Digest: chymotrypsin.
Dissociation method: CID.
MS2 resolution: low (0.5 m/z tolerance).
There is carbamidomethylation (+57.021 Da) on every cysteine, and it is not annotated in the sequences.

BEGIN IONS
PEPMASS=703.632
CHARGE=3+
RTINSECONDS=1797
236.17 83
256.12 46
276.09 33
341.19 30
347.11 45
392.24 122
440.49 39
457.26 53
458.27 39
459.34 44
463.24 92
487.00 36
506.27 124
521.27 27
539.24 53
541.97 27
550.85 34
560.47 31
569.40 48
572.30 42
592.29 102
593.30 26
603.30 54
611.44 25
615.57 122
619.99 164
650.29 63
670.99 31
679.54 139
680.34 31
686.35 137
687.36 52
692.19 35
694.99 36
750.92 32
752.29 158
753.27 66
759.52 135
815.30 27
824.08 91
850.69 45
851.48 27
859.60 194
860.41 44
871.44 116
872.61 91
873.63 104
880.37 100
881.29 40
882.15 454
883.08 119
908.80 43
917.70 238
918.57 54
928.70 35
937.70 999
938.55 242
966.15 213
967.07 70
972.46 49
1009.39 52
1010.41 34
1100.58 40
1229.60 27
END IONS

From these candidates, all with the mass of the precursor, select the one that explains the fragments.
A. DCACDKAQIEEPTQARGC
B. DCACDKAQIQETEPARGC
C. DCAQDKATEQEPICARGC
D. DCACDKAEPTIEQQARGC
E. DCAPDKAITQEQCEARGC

The peptide is DCAPDKAITQEQCEARGC (E). b and y ions matched in the spectrum: 16 for A, 13 for B, 12 for C, 13 for D and 28 for E.

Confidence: confident
Peak labels:
- 236.17: y2
- 392.24: y3
- 463.24: y4
- 592.29: y5
- 752.29: y6
- 880.37: y7
- 1009.39: y8
- 569.40: y9++
- 619.99: y10++
- 882.15: y15++
- 917.70: y16++
- 276.09: b2
- 347.11: b3
- 871.44: b8
- 972.46: b9
- 487.00: b9++
- 1100.58: b10
- 550.85: b10++
- 1229.60: b11
- 615.57: b11++
- 679.54: b12++
- 759.52: b13++
- 824.08: b14++
- 859.60: b15++
- 937.70: b16++
- 966.15: b17++
- 593.30: y5 iso1
- 753.27: y6 iso1
- 881.29: y7 iso1
- 1010.41: y8 iso1